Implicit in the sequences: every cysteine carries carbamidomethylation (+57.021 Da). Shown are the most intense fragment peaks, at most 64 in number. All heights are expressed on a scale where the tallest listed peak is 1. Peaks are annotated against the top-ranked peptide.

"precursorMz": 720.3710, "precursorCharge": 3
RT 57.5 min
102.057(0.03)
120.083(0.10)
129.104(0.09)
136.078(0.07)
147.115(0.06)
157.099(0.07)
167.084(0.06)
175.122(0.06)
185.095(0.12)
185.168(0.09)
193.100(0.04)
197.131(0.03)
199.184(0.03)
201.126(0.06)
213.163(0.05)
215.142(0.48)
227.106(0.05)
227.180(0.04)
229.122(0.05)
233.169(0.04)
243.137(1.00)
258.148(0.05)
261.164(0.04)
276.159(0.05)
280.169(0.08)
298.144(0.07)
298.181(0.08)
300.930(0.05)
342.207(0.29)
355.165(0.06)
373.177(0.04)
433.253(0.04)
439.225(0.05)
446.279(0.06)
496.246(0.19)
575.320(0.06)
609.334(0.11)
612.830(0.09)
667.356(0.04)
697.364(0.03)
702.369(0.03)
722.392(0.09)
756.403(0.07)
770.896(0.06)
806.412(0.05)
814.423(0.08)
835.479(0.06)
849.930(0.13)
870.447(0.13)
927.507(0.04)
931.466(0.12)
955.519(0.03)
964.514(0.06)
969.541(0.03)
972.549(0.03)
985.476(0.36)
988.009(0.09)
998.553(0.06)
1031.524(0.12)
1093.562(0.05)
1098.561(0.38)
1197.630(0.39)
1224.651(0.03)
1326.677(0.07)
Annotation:
y1 +R: 175.122
y4 +SAL: 446.279
y5 +E: 575.320
y6 +F: 722.392
y7 +L: 835.479
y8 +E: 964.514
y9 +E: 1093.562
y12++ +GDK: 697.364
y13++ +F: 770.896
y14++ +A: 806.412
y15++ +S: 849.930
y16++ +Y: 931.466
y17++ +L: 988.009
y18++ +S: 1031.524
b2 +PS: 185.095
b3 +L: 298.181
b2-H2O: 167.084
b3-H2O: 280.169
a2: 157.099
DKE-H2O internal: 355.165
DKE internal: 373.177
Imm-E: 102.057
Imm-F: 120.083
Imm-Y: 136.078
Peptide call: PSLYSAFGDKEELFESALR (very strong)
Mods: none
Monoisotopic mass: 2158.0582 Da
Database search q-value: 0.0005
Protein match: TetR/AcrR family transcriptional regulator (CNY62_03595, A0A1D2K1L3)
Organism: Brochothrix thermosphacta
Stretches of unproven order: G8-K10, S16-L18

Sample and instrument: Sample details: material: bacterial cells; medium: meat simulation medium; time: exponential growth phase. Enzyme: trypsin. Fragmentation was carried out by HCD, with Q Exactive HF-X as the instrument.